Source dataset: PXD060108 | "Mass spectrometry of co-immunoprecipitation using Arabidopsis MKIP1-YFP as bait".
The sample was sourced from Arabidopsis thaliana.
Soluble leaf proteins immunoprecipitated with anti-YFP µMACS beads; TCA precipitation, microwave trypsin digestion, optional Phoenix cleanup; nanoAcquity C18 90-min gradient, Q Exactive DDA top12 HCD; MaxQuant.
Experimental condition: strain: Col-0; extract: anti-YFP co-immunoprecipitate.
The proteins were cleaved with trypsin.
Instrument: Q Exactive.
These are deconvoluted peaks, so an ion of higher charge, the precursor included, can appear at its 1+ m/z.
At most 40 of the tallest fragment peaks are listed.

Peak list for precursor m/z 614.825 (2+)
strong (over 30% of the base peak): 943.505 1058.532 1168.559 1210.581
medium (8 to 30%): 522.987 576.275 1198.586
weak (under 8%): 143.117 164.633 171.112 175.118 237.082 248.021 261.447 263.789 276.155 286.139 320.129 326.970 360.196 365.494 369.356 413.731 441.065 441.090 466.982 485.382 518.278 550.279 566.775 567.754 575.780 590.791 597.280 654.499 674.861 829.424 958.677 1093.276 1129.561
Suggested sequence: VADPQSLLEEK
ID confidence: 99%
Cleavages seen: 5 of 10; Observed mass: 1227.635 Da; Order not shown by the fragments: P4-L7, L8-E9, E10-K11
Assignments: {"a2": 143.12, "b2": 171.11, "y2": 276.16, "b3": 286.14, "y4": 518.28, "y7-NH3": 829.42, "y8": 943.51, "y9": 1058.53, "y10": 1129.56}